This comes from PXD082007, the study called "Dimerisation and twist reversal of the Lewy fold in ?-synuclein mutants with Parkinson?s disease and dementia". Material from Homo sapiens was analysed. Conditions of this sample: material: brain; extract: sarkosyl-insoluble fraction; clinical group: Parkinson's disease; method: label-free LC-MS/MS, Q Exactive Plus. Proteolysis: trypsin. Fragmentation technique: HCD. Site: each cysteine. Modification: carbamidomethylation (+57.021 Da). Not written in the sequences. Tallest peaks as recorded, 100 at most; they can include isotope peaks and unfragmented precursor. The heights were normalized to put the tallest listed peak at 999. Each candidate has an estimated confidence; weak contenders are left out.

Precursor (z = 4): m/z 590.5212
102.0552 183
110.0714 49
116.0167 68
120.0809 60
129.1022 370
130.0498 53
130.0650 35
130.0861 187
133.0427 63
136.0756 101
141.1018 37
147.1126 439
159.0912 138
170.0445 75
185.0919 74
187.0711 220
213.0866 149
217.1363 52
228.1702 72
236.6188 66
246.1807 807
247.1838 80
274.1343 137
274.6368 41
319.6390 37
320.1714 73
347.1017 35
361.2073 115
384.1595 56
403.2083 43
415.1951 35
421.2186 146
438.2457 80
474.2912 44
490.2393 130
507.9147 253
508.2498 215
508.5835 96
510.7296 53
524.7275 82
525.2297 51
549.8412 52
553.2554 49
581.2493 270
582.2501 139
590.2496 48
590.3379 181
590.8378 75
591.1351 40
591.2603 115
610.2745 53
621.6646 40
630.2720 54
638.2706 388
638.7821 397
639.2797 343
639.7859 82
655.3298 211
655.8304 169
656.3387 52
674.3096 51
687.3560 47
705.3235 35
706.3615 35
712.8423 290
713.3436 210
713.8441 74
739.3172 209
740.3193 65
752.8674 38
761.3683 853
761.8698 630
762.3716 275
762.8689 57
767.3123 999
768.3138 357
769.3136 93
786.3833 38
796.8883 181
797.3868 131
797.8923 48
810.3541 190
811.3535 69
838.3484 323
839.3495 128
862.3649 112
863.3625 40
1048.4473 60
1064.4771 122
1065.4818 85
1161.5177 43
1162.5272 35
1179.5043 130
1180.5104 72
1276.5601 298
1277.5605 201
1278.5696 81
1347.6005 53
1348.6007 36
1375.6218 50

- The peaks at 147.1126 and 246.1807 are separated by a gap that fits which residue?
  The gap equals 99.0681 and corresponds to valine (V), which has a residue mass of 99.0684.

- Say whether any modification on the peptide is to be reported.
  None to report.

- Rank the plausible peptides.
  RYTCGEAPDYDRSQWLDVK
Probability: 0.90
Close rivals: none found

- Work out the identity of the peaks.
  m/z 147.1126: y1 +K
m/z 246.1807: y2 +V
m/z 361.2073: y3 +D
m/z 474.2912: y4 +L
m/z 655.3298: y10 2+
m/z 712.8423: y11 2+ +D
m/z 761.3683: y12 2+ +P
m/z 507.9147: y12 3+
m/z 796.8883: y13 2+ +A
m/z 510.7296: y17 4+
m/z 320.1714: b2 +RY
m/z 421.2186: b3 +T
m/z 581.2493: b4 +C
m/z 638.2706: b5 +G
m/z 319.6390: b5 2+
m/z 767.3123: b6 +E
m/z 384.1595: b6 2+
m/z 838.3484: b7 +A
m/z 129.1022: y1-H2O
m/z 130.0861: y1-NH3
m/z 228.1702: y2-H2O
m/z 403.2083: b3-H2O
m/z 1048.4473: b17-H2O 2+
m/z 553.2554: a4
m/z 610.2745: a5
m/z 739.3172: a6
m/z 810.3541: a7
m/z 185.0919: int. PD-CO
m/z 187.0711: int. GE
m/z 213.0866: int. PD
m/z 347.1017: int. CGE
m/z 415.1951: int. WLD
m/z 102.0552: imm. E
m/z 133.0427: imm. C(cam)
m/z 136.0756: imm. Y
m/z 159.0912: imm. W
m/z 247.1838: y2 13C
m/z 508.2498: y12 3+ 13C
m/z 508.5835: y12 3+ 13C2
m/z 582.2501: b4 13C
m/z 655.8304: y10 2+ 13C
m/z 713.3436: y11 2+ 13C
m/z 713.8441: y11 2+ 13C2
m/z 740.3193: a6 13C
m/z 761.8698: y12 2+ 13C
m/z 762.3716: y12 2+ 13C2
m/z 762.8689: y12 2+ 13C3
m/z 768.3138: b6 13C
m/z 769.3136: b6 13C2
m/z 797.3868: y13 2+ 13C
m/z 797.8923: y13 2+ 13C2
m/z 811.3535: a7 13C
m/z 839.3495: b7 13C